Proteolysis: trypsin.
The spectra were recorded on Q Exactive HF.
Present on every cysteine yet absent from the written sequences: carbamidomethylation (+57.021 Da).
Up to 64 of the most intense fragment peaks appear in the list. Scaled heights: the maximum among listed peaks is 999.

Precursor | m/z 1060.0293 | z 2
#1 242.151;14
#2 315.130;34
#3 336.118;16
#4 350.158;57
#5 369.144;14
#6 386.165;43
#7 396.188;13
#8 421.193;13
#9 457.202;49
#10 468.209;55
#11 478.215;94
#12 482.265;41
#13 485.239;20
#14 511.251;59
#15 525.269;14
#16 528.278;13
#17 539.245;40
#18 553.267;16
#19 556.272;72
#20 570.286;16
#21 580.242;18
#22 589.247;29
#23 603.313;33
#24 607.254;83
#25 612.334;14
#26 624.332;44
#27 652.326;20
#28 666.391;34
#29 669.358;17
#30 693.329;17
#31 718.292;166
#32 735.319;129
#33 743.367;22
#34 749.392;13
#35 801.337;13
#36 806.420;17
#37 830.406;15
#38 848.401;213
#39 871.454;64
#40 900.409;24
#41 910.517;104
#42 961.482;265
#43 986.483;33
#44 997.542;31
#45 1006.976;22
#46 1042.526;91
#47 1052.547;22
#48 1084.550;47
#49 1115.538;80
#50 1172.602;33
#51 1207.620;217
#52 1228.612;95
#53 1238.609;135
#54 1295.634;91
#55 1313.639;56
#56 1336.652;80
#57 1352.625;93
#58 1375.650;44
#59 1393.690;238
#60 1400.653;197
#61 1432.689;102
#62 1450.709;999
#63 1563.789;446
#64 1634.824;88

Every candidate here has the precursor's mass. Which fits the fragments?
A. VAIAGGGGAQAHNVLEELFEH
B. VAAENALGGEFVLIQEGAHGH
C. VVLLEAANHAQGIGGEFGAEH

B; VAAENALGGEFVLIQEGAHGH.

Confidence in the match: confident, 99%
Ion assignments: b3 (242.15); internal-AEN (315.13); y3 (350.16); internal-AAEN (386.17); y4 (421.19); b5-17 (468.21); y5 (478.22); b5 (485.24); a6 (528.28); b6-17 (539.25); b6 (556.27); y6-18 (589.25); y6 (607.25); b7-17 (652.33); b7 (669.36); y7-17 (718.29); y7 (735.32); y8 (848.40); y9 (961.48); y11 (1207.62); y12 (1336.65); y13 (1393.69); y14-18 (1432.69); y14 (1450.71); y15 (1563.79); y16 (1634.82)